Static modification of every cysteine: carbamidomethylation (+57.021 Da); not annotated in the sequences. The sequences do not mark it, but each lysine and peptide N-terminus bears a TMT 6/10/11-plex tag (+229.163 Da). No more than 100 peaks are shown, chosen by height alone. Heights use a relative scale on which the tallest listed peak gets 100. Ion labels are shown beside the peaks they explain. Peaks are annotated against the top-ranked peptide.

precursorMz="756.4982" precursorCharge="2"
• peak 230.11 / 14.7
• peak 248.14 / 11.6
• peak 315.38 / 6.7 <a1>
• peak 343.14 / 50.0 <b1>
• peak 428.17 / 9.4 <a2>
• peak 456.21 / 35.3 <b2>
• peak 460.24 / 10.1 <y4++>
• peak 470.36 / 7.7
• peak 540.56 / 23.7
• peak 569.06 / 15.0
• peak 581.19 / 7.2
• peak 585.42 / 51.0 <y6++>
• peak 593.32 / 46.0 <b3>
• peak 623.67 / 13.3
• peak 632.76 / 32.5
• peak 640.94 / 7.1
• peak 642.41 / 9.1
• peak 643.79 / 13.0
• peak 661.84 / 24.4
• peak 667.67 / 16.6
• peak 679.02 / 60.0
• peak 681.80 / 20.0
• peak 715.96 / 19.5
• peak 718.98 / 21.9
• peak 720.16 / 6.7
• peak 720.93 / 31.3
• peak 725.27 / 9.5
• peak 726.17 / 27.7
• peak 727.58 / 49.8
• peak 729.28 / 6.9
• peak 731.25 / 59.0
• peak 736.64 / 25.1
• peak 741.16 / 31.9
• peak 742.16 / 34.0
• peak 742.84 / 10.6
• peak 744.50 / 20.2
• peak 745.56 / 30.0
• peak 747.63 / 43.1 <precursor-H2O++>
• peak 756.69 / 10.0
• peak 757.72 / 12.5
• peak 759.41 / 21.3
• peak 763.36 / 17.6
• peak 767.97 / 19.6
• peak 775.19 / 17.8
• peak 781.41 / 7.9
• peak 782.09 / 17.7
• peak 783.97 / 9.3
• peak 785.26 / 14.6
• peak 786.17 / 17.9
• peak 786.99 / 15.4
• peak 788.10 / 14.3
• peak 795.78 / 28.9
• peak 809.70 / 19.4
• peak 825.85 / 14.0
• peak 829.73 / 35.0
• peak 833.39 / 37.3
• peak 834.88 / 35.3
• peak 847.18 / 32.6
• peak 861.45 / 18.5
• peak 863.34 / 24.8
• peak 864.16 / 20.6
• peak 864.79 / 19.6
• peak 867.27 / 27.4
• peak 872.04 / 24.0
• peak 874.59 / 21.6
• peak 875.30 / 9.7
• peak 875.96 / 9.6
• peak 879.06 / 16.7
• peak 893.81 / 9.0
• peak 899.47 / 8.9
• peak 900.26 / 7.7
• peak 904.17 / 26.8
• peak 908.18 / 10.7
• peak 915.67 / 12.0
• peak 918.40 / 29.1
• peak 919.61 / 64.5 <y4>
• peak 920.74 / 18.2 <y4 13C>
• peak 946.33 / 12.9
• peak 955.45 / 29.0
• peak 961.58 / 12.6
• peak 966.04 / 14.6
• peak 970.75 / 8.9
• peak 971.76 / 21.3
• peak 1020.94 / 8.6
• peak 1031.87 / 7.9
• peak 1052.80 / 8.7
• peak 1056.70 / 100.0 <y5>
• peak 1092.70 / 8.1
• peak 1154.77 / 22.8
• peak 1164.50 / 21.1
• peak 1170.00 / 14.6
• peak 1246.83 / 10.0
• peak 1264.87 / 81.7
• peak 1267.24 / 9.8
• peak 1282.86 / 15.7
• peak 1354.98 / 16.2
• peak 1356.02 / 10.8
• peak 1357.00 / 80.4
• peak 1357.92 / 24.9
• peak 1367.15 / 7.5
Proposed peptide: LLHEKGK, 0.85
Formula: C61[13C]12H125N14[15N]3O16
Theoretical neutral mass: 1510.9804 Da
Share of listed intensity explained: 19%
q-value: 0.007
Residues whose order the peaks leave open: E4-K7

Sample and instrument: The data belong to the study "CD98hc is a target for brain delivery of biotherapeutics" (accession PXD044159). Species of origin: Homo sapiens. The protease used was trypsin. Data were collected with CID fragmentation on Orbitrap Fusion. The fragment scans are low resolution (about ±0.5 m/z).